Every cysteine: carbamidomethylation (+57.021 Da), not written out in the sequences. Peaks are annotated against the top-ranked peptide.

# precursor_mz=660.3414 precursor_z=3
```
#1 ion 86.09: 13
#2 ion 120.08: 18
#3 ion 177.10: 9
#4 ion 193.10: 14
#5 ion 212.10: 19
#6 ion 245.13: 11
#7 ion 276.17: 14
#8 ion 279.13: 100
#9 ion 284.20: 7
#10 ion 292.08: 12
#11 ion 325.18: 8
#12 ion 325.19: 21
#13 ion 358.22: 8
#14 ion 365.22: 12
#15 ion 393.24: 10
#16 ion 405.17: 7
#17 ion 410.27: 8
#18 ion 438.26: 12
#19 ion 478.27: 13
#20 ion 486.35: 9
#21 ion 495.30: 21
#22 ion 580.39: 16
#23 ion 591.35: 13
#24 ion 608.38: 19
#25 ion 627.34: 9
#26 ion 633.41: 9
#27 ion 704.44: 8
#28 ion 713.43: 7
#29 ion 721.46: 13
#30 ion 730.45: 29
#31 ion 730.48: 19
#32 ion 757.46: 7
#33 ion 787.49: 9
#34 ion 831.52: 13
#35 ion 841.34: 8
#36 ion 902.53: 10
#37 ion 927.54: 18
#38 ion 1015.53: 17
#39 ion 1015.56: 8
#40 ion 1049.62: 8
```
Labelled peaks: {"730.45": "y6", "120.08": "imm F", "86.09": "imm L/I", "831.52": "y7", "292.08": "b2", "902.53": "y8", "633.41": "y5", "358.22": "internal PFL", "841.34": "b7-H2O", "1049.62": "y9", "713.43": "y6-NH3", "405.17": "b3"}
Top hit: MCLYFGSAFATPFLVVR, probability 90%
Formula: C94H139N21O22S2 | Precursor mass error: +9.0 ppm | Cleavages seen: 7 of 16 | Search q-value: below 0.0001 | Protein: Cytochrome c oxidase subunit 7C, mitochondrial (COX7C, P15954)

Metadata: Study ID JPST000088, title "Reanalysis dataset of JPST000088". The sample comes from Homo sapiens. The proteins were cleaved with trypsin. These spectra were measured on TripleTOF 5600.